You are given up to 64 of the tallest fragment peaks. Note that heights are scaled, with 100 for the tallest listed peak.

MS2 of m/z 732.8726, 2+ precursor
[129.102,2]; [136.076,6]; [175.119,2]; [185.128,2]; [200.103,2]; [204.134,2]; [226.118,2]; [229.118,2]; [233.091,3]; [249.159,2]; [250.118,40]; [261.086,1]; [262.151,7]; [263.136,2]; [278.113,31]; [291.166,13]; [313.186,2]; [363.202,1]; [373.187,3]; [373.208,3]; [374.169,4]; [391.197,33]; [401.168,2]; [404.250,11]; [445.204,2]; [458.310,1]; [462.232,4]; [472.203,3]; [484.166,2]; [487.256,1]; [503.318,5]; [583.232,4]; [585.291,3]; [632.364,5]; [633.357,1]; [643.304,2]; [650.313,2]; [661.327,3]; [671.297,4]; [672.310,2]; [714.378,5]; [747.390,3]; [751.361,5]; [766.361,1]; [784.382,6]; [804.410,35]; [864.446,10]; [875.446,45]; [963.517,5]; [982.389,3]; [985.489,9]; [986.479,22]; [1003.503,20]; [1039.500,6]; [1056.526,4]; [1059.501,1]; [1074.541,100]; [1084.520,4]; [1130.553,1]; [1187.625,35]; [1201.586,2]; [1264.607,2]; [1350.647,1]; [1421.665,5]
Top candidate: NYIAQAGDEVISGK 99%
Mods: none
Chemical formula: C63H101N17O23
Intensity explained: 81%
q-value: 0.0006
Protein: Fumarate hydratase class II (fumC, A0A857A616)
Location: 74-87
Organism: Schaalia odontolytica
Neutral mass: 1463.731 Da
Stretches of unproven order: N1-Y2, G13-K14
Explained peaks:
mz,ion
1074.541,y11
875.446,y9
250.118,a2
804.410,y8
1187.625,y12
391.197,b3
278.113,b2
986.479,y10-17
1003.503,y10
291.166,y3
404.250,y4
985.489,y10-18
136.076,Y immonium
632.364,y6
503.318,y5
462.232,b4
374.169,b3-17
1056.526,y11-18
373.187,b3-18
747.390,y7
661.327,b6
204.134,y2
445.204,b4-17
200.103,internal-AQ
313.186,internal-IAQ
185.128,internal-IA
229.118,internal-EV
401.168,internal-GDEV
129.102,y1-18
261.086,b2-17
363.202,a3

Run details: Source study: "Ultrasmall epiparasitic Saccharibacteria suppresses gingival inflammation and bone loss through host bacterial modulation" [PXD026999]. This sample is of Schaalia odontolytica origin. Sample details: material: cell wall; medium: brain heart infusion (BHI) broth; time: 24 h growth; extract: mutanolysin-released cell wall proteins. Enzyme: trypsin. Instrument of acquisition: Orbitrap Fusion.